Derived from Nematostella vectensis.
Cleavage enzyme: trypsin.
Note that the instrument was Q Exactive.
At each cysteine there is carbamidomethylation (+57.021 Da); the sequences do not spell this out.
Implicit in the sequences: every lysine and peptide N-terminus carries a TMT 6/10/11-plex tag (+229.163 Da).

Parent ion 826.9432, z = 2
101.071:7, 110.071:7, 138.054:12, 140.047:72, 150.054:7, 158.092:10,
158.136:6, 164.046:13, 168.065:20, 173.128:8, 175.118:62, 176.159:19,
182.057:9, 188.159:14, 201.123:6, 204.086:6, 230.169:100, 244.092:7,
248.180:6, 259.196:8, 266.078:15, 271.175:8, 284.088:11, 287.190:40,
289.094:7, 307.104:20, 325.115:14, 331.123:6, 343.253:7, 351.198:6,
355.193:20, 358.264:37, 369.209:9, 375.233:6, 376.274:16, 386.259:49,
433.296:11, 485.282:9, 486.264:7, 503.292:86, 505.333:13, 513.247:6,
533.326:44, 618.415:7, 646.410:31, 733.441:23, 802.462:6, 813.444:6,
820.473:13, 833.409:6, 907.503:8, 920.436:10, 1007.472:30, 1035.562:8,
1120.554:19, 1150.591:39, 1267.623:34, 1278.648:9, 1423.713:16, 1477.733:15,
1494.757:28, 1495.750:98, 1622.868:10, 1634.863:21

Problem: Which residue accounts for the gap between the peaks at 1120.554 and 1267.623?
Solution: Observed 147.069, residue mass 147.068, matched to phenylalanine (F).

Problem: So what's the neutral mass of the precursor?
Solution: Using (m/z − 1.00728) × 2, the mass is 1651.872 Da.

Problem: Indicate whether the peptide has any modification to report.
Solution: Modifications to report: none.

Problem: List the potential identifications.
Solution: GVFLSSSQDQSIR (confidence 99%)

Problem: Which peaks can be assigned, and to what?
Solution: Imm-Q at 101.071, y1-NH3 at 158.092, LS-CO internal at 173.128, y1 at 175.118, LS internal at 201.123, intact tag at 230.169, QD internal at 244.092, a1 at 259.196, y2-NH3 at 271.175, b1 at 287.190, SQD internal at 331.123, a2 at 358.264, y3 at 375.233, b2 at 386.259, y4-H2O at 485.282, y4-NH3 at 486.264, y4 at 503.292, a3 at 505.333, b3 at 533.326, a4 at 618.415, b4 at 646.410, b5 at 733.441, b6-H2O at 802.462, b6 at 820.473, y7 at 833.409, b7 at 907.503, y8 at 920.436, y9 at 1007.472, b8 at 1035.562, y10 at 1120.554, b9 at 1150.591, y11 at 1267.623, b10 at 1278.648

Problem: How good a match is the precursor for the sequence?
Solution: Theoretical m/z 826.9439; mass error -0.8 ppm.

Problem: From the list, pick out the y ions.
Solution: y1, y3, y4, y7, y8, y9, y10 and y11.